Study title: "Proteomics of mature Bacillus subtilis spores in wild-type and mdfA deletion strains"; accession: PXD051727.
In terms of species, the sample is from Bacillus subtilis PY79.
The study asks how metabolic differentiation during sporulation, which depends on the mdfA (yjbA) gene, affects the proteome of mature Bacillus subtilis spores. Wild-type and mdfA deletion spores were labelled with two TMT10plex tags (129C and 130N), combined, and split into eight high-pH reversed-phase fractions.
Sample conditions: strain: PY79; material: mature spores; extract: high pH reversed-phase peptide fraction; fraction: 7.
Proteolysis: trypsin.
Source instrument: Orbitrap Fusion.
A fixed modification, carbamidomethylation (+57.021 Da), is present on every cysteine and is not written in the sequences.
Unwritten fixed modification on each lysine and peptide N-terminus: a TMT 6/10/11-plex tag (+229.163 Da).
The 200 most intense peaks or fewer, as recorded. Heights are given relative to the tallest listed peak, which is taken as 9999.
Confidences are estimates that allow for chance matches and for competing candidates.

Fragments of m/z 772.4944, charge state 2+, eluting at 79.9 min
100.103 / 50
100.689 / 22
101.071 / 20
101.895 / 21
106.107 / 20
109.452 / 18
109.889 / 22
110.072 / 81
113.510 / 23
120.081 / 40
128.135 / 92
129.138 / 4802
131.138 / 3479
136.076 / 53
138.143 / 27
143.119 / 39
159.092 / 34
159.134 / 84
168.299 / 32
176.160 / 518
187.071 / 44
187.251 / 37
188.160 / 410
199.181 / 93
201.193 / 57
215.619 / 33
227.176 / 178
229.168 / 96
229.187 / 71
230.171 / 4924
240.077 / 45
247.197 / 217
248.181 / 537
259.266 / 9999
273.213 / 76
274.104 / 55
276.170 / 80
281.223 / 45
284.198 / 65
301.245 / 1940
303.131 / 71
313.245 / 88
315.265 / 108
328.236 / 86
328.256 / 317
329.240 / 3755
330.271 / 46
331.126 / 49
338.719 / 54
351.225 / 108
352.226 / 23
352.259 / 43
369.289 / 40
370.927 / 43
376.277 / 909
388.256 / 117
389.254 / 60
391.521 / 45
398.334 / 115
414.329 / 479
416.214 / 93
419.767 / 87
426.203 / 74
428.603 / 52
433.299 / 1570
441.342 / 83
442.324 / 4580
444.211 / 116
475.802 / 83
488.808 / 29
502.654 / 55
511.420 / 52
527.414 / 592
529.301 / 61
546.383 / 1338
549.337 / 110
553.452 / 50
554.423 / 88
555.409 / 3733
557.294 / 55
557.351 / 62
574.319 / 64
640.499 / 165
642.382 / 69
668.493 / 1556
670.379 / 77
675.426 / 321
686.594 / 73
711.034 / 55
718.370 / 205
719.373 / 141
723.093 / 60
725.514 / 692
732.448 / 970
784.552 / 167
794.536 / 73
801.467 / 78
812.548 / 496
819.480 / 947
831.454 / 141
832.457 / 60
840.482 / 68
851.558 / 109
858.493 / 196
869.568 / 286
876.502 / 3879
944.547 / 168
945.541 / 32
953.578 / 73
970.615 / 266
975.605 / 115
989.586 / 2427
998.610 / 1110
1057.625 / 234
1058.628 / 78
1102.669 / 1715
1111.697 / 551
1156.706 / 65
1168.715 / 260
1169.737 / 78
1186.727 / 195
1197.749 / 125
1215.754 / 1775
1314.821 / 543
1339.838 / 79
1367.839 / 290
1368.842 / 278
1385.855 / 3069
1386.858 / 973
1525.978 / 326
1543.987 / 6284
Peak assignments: 376.277 (y1 +K) | 433.299 (y2 +G) | 546.383 (y3 +L) | 675.426 (y4 +E) | 732.448 (y5 +G) | 819.480 (y6 +S) | 876.502 (y7 +G) | 989.586 (y8 +L) | 1102.669 (y9 +L) | 1215.754 (y10 +L) | 329.240 (b1 +V) | 442.324 (b2 +L) | 555.409 (b3 +L) | 668.493 (b4 +L) | 725.514 (b5 +G) | 812.548 (b6 +S) | 869.568 (b7 +G) | 998.610 (b8 +E) | 1111.697 (b9 +L) | 1168.715 (b10 +G) | 801.467 (y6-H2O) | 858.493 (y7-H2O) | 1197.749 (y10-H2O) | 794.536 (b6-H2O) | 851.558 (b7-H2O) | 301.245 (a1) | 414.329 (a2) | 527.414 (a3) | 640.499 (a4) | 784.552 (a6) | 970.615 (a8) | 1543.987 (prec) | 187.071 (int. GE) | 199.181 (int. LL-CO) | 227.176 (int. LL) | 274.104 (int. SGE) | 284.198 (int. LLG) | 331.126 (int. GSGE) | 230.171 (intact tag) | 128.135 (tag reporter) | 129.138 (tag reporter) | 131.138 (tag reporter)
Leading candidate: VLLLGSGELGK [almost certain]
Molecular formula: C65[13C]8H128N14[15N]2O19 | Mass error: -0.5 ppm | Intensity explained: 71% | Cleavages seen: 10 of 10 | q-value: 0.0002